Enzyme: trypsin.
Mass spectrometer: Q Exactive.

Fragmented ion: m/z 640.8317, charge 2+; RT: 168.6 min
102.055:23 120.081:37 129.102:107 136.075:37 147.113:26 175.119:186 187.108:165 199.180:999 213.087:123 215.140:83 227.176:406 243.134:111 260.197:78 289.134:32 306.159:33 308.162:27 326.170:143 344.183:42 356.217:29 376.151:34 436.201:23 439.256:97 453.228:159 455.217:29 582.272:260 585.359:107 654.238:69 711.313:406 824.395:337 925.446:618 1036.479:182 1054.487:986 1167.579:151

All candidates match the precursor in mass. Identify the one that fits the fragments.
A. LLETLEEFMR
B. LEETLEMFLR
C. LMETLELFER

Which one? A, LLETLEEFMR.

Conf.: 99%
Identified fragments: 199.180 [a2] | 1054.487 [y8] | 925.446 [y7] | 227.176 [b2] | 711.313 [y5] | 824.395 [y6] | 582.272 [y4] | 175.119 [y1] | 1036.479 [y8-H2O] | 453.228 [y3] | 1167.579 [y9] | 326.170 [internal-LET-H2O] | 243.134 [internal-LE] | 439.256 [b4-H2O] | 215.140 [internal-TL] | 344.183 [internal-LET] | 120.081 [F immonium] | 306.159 [y2] | 289.134 [y2-NH3] | 356.217 [b3] | 102.055 [E immonium] | 436.201 [y3-NH3]